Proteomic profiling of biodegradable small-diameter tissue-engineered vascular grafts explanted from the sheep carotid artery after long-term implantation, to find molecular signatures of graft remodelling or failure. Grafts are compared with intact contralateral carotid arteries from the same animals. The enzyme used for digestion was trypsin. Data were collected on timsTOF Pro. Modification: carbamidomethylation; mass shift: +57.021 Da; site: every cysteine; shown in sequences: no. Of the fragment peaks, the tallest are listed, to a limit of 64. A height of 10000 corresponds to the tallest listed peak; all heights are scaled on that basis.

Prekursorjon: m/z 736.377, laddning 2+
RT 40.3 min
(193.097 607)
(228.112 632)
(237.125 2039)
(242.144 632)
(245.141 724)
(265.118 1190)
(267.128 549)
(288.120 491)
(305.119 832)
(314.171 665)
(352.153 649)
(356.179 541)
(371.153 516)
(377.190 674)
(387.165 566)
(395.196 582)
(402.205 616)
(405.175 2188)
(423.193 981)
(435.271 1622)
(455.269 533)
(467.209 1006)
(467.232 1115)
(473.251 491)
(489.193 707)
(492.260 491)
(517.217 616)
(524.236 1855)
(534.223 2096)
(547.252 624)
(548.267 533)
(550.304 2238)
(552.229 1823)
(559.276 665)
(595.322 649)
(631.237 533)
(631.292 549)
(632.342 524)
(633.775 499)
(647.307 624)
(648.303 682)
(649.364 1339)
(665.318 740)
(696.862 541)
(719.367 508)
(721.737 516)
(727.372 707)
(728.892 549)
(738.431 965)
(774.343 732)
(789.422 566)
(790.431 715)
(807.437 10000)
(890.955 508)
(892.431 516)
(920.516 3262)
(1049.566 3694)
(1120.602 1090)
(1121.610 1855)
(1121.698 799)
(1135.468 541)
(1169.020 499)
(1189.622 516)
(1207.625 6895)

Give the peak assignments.
435.271,y3
550.304,y4
649.364,y5
807.437,y7
920.516,y8
1049.566,y9
1120.602,y10
1207.625,y11
265.118,b2
352.153,b3
423.193,b4
552.229,b5
665.318,b6
632.342,y5-NH3
719.367,y6-NH3
789.422,y7-H2O
1189.622,y11-H2O
595.322,y11-H2O++
405.175,b4-H2O
534.223,b5-H2O
647.307,b6-H2O
237.125,a2
395.196,a4
524.236,a5
727.372,p-H2O++
288.120,internal-SAE
314.171,internal-AEL

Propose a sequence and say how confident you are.
TYSAELASVDFLR - near certain, 99%

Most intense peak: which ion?
The peak at m/z 807.437 is y7: the last 7 residues (ASVDFLR), charge 1+.